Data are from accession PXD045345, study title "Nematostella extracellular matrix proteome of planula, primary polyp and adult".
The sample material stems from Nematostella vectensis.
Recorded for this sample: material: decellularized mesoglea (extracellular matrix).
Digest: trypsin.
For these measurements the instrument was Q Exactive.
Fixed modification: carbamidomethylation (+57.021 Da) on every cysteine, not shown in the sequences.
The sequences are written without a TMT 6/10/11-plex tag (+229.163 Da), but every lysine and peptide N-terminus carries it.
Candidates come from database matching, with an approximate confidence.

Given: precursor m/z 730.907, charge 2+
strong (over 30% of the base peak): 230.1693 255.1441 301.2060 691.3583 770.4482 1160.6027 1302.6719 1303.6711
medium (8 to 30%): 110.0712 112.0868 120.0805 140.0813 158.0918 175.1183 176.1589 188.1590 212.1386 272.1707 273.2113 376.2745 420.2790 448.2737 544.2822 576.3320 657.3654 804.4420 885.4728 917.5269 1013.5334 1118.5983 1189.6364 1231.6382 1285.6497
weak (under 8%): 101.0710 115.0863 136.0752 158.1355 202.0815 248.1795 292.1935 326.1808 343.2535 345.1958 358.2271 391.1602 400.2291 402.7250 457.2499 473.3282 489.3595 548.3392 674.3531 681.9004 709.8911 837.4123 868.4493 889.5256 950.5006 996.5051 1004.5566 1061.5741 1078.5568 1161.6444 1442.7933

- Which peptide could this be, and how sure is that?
  AFQDLLSGGAPR
How sure: firm, 99%

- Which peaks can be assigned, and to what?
  230.17 -> cleaved tag; 691.36 -> b4; 255.14 -> y2-NH3; 770.45 -> y8; 301.21 -> b1; 1160.60 -> y11; 804.44 -> b5; 273.21 -> a1; 175.12 -> y1; 448.27 -> b2; 1118.60 -> b9; 272.17 -> y2; 1189.64 -> b10; 917.53 -> b6; 885.47 -> y9; 544.28 -> y6; 1013.53 -> y10; 576.33 -> b3; 120.08 -> imm F; 420.28 -> a2; 657.37 -> y7; 158.09 -> y1-NH3; 112.09 -> imm R-NH3; 1161.64 -> a10; 1004.56 -> b7; 457.25 -> y5; 326.18 -> y3-NH3; 400.23 -> y4; 202.08 -> internal SGG; 996.51 -> y10-NH3; 889.53 -> a6; 391.16 -> internal FQD; 1061.57 -> b8; 101.07 -> imm Q; 868.45 -> y9-NH3; 548.34 -> a3